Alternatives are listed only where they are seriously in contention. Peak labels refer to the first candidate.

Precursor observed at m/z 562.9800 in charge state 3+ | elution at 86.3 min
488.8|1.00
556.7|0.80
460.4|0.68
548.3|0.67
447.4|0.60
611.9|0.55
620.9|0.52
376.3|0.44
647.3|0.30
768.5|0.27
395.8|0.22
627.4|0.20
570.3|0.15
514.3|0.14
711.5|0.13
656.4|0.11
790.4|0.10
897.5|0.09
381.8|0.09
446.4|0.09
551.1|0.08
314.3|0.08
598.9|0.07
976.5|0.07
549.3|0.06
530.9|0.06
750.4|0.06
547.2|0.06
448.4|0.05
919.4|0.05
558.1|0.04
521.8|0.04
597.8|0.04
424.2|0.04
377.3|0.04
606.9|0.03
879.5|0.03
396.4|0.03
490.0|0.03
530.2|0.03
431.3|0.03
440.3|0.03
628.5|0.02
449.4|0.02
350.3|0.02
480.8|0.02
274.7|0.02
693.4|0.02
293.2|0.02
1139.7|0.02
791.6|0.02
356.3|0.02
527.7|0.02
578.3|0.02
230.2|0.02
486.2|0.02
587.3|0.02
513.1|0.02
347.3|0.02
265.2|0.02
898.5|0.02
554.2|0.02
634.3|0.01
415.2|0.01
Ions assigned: [(376.3, "y1"), (447.4, "y2"), (548.3, "y3"), (274.7, "y3++"), (711.5, "y4"), (768.5, "y5"), (897.5, "y6"), (530.9, "y7++"), (377.3, "b1"), (514.3, "b2"), (627.4, "b3"), (314.3, "b3++"), (790.4, "b4"), (395.8, "b4++"), (919.4, "b5"), (460.4, "b5++"), (976.5, "b6"), (488.8, "b6++"), (1139.7, "b7"), (570.3, "b7++"), (620.9, "b8++"), (693.4, "y4-H2O"), (750.4, "y5-H2O"), (879.5, "y6-H2O"), (440.3, "y6-H2O++"), (521.8, "y7-H2O++"), (611.9, "b8-H2O++"), (448.4, "y2 13C"), (549.3, "y3 13C"), (628.5, "b3 13C"), (791.6, "b4 13C"), (898.5, "y6 13C")]
Candidates, best first:
1) (+229.16)-FHLYEGYTAK(+229.16) (near certain)
Modified residues: a TMT 6/10/11-plex tag on the N-terminus and a TMT 6/10/11-plex tag on K10 | Elemental formula: C75[13C]8H121N15[15N]2O20 | Explained intensity: 75% | Cleavages seen: 9 of 9 | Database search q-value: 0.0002 | Protein match: Purine nucleoside phosphorylase (PAPYR_1748, A0ABQ8UR69) | Residues: 90-99 | Protein's organism: Paratrimastix pyriformis | Observed mass: 1685.918 Da

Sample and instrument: Organism of origin: Paratrimastix pyriformis. Experimental condition: material: cells; tmt channels: differential centrifugation subcellular fractions (LOPIT). Proteolysis: trypsin. MS2 spectra: CID, acquired on Orbitrap Fusion. The fragment scans are low resolution (about ±0.5 m/z).